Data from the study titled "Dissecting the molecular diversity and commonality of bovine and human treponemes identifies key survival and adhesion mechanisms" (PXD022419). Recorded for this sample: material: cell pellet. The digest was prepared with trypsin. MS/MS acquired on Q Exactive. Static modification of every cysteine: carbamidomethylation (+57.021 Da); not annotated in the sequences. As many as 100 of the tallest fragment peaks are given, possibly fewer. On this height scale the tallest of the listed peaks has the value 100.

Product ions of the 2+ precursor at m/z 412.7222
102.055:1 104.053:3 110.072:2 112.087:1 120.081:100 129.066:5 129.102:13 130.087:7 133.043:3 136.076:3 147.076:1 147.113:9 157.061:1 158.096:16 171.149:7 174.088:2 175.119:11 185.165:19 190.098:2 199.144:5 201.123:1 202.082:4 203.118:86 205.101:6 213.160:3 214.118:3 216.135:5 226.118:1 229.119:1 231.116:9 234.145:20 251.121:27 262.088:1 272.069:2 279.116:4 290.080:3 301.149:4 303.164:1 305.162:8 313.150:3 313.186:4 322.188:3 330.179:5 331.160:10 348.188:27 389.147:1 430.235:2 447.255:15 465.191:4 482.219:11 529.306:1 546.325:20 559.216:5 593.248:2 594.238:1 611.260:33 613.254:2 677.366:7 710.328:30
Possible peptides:
1. FMVVNSK, 99%
Modified residues: none
Elemental formula: C37H61N9O10S
Calculated monoisotopic mass: 823.4262 Da
Error: +4.4 ppm
Backbone bonds with an ion: 6 of 6
Annotation: imm F at 120.081, a2+ at 251.121, y3+ at 348.188, y2+ at 234.145, y5+ at 546.325, y4+ at 447.255, y1-H2O+ at 129.102, y3-NH3+ at 331.160, y1+ at 147.113, internal MV at 231.116, internal VV-CO at 171.149, y6+ at 677.366, y1-NH3+ at 130.087, internal VV at 199.144, y3-H2O+ at 330.179, y2-H2O+ at 216.135, internal VNS at 301.149, internal NS at 202.082, b2+ at 279.116, internal VVN at 313.186, imm M at 104.053, internal VN at 214.118, internal NS-CO at 174.088, y4-NH3+ at 430.235